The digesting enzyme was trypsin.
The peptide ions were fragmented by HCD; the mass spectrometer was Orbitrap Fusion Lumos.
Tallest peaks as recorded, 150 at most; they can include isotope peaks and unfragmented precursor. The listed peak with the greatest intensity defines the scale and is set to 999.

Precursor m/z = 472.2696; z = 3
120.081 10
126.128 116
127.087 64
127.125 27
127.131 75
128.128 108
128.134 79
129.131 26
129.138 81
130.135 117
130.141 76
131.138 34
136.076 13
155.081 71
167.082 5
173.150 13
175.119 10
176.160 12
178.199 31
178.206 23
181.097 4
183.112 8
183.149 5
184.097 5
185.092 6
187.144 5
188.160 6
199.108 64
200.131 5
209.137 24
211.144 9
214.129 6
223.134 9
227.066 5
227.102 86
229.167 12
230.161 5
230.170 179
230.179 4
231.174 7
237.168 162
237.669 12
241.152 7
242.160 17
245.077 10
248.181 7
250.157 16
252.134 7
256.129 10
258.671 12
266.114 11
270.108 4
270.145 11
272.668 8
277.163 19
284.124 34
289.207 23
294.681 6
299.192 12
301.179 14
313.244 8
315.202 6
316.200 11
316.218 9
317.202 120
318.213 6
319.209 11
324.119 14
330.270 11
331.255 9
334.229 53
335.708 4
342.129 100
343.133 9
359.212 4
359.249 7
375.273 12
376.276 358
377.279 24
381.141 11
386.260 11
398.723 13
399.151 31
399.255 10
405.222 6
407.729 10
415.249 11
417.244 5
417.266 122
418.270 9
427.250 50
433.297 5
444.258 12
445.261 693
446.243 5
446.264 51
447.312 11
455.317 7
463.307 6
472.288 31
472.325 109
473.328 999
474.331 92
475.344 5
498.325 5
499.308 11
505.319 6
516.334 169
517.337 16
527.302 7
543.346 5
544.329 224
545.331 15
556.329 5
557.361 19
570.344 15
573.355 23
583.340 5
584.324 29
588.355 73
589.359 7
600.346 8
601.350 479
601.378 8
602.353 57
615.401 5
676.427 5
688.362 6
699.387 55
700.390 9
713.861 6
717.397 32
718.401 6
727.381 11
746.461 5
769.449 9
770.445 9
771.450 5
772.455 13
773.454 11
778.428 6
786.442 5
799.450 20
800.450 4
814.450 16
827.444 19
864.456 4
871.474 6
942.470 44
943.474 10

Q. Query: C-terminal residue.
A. K = lysine.

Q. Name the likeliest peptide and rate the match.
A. [+229.1629]-SQVGPEDPK[+229.1629], 99%

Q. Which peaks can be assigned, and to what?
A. 126.128 is tag reporter, 127.087 is internal GP-CO, 127.125 is tag reporter, 127.131 is tag reporter, 128.128 is tag reporter, 128.134 is tag reporter, 129.131 is tag reporter, 129.138 is tag reporter, 130.135 is tag reporter, 130.141 is tag reporter, 131.138 is tag reporter, 155.081 is internal GP, 199.108 is internal PE-CO, 227.066 is internal ED-H2O, 227.102 is internal PE, 230.170 is whole tag, 231.174 is whole tag M+1, 237.168 is y2++, 237.669 is y2++ M+1, 245.077 is internal ED, 266.114 is internal GPE-H2O, 284.124 is internal GPE, 289.207 is a1, 294.681 is y3++, 317.202 is b1, 324.119 is internal PED-H2O, 342.129 is internal PED, 343.133 is internal PED M+1, 359.249 is y1-NH3, 376.276 is y1, 377.279 is y1 M+1, 398.723 is y5-H2O++, 399.151 is internal GPED, 407.729 is y5++, 417.266 is a2, 418.270 is a2 M+1, 427.250 is b2-H2O, 445.261 is b2, 446.264 is b2 M+1, 455.317 is y2-H2O, 516.334 is a3, 517.337 is a3 M+1, 527.302 is b3-NH3, 544.329 is b3, 545.331 is b3 M+1, 570.344 is y3-H2O, 573.355 is a4, 583.340 is b4-H2O, 584.324 is b4-NH3, 588.355 is y3, 589.359 is y3 M+1, 601.350 is b4, 602.353 is b4 M+1, 699.387 is y4-H2O, 700.390 is y4-H2O M+1, 717.397 is y4, 718.401 is y4 M+1, 799.450 is a6, 800.450 is a6 M+1, 814.450 is y5, 827.444 is b6, 871.474 is y6, 942.470 is b7, 943.474 is b7 M+1

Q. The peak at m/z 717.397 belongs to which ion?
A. m/z 717.397 is labelled y4, which refers to the last 4 residues (EDPK), charge 1+.